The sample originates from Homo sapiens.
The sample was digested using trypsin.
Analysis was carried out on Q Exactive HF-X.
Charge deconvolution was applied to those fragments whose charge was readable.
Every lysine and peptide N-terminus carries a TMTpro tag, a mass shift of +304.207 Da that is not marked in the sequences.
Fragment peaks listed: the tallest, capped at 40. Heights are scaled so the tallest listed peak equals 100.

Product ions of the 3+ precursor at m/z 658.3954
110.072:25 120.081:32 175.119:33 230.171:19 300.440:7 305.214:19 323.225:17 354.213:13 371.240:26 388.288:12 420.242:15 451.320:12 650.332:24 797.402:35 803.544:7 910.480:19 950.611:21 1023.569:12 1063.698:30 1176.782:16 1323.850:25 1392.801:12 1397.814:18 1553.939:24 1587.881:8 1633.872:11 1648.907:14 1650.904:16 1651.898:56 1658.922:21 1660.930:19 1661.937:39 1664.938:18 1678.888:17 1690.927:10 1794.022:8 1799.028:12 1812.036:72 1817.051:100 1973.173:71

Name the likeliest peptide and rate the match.
DTEFILFKPVR, confident

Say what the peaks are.
imm F	120.081
y1+	175.119
whole tag	305.214
y3-NH3+	354.213
y3+	371.240
b1+	420.242
b3+	650.332
b4+	797.402
y4+	803.544
b5+	910.480
y5+	950.611
b6+	1023.569
y6+	1063.698
y7+	1176.782
y8+	1323.850
y10+	1553.939
precursor+	1973.173

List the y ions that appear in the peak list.
y1, y3, y4, y5, y6, y7, y8 and y10.

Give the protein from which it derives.
Conserved oligomeric Golgi complex subunit 3 (COG3, Q96JB2), residues 776 to 786.

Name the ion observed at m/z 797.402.
m/z 797.402 = b4+; the first 4 residues (DTEF), charge 1+.

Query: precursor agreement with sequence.
The calculated m/z equals 658.3954; accordingly, the error equals 0.0 ppm.